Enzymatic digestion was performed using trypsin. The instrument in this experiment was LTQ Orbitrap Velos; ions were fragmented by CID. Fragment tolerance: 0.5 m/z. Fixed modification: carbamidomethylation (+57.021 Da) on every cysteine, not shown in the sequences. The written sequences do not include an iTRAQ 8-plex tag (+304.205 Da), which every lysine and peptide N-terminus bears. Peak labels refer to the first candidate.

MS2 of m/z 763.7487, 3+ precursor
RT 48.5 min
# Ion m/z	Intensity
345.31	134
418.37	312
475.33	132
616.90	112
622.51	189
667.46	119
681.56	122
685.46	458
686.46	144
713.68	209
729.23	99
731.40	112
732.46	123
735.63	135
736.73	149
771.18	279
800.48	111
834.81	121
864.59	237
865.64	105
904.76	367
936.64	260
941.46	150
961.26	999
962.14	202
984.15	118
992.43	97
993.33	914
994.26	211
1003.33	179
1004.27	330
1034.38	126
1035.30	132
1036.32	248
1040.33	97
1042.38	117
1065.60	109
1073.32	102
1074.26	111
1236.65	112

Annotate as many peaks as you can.
345.31 → y3 +AVR
834.81 → y11(2+)
936.64 → y13(2+) +GF
418.37 → b1 +L
475.33 → b2 +G
622.51 → b3 +F
735.63 → b4 +L
771.18 → b8(2+)
731.40 → y6-H2O
732.46 → y6-NH3
713.68 → y9(2+) or b7(2+)
864.59 → b5 or y7

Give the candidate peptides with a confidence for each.
LGFLEEKDQM(+15.99)EAVR
Certainty: high, 99%
Not ruled out: n/a

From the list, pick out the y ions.
y3, y11 and y13.